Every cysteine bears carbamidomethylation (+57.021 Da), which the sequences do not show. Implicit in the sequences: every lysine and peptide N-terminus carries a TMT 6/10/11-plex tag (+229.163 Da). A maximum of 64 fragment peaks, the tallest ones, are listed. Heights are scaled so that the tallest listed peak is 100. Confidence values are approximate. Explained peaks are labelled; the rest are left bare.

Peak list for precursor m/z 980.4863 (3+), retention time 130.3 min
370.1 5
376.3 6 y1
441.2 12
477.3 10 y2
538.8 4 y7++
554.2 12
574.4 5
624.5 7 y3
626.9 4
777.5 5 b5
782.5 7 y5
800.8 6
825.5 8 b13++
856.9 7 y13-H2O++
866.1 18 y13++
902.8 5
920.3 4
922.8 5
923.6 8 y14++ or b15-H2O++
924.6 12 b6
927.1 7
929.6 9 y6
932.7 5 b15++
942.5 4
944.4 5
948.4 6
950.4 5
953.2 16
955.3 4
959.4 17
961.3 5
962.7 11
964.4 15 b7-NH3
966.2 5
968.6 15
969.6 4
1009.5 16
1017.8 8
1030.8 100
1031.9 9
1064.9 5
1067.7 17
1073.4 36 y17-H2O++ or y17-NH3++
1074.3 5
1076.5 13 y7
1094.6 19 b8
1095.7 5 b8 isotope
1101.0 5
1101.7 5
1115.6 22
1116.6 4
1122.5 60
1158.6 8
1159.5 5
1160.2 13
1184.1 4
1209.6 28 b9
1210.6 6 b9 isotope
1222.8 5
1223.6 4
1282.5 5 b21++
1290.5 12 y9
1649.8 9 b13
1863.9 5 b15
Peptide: GVVEYFGLDPEDVDVM[+15.9949]M[+15.9949]GTFTK
Confidence: confident
Other contenders: none in contention
Formula: C126[13C]8H205N25[15N]2O42S2
Monoisotopic mass: 2938.4386 Da
Intensity explained: 36%
Bond coverage: 11 of 21
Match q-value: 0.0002
Observed mass: 2938.437 Da

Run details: The biological source of the sample is Homo sapiens. Recorded for this sample: fraction: 17. Digestion enzyme: trypsin. Mass spectrometer: Orbitrap Fusion Lumos. Fragmentation method: CID. MS2 resolution: low (0.5 m/z tolerance).